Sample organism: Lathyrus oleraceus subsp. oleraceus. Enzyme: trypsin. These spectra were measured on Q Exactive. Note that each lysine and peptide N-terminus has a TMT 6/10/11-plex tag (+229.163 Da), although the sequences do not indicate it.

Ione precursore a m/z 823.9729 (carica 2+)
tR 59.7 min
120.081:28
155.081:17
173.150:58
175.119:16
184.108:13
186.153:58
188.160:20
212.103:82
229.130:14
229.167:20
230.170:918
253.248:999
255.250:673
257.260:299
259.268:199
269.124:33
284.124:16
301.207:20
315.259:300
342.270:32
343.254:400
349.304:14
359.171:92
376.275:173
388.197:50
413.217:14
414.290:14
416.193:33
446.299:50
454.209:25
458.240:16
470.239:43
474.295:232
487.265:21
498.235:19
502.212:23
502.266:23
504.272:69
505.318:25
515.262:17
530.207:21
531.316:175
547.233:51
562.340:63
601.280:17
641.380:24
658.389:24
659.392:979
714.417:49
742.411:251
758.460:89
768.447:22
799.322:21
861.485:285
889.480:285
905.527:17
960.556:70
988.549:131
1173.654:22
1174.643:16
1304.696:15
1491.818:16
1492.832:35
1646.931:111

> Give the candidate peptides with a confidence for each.
IMGPNFVPGEK
Probability correct: 0.99
Other contenders: none in contention

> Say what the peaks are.
F immonium at 120.081, internal-GP at 155.081, internal-PN-CO at 184.108, internal-PN at 212.103, whole tag at 230.170, internal-GPN at 269.124, internal-PGE at 284.124, a1 at 315.259, b1 at 343.254, internal-PNF at 359.171, y1 at 376.275, internal-GPNF at 416.193, a2 at 446.299, internal-PNFV at 458.240, b2 at 474.295, y2 at 505.318, b3 at 531.316, y3 at 562.340, y4-H2O at 641.380, y4 at 659.392, a5 at 714.417, b5 at 742.411, y5 at 758.460, a6 at 861.485, b6 at 889.480, y6 at 905.527, a7 at 960.556, b7 at 988.549, y9 at 1173.654, y10 at 1304.696, precursor at 1646.931

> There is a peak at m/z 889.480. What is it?
For m/z 889.480, the assignment is b6: the first 6 residues (IMGPNF), charge 1+.

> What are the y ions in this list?
y1, y2, y3, y4, y5, y6, y9 and y10.

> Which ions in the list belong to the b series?
b1, b2, b3, b5, b6 and b7.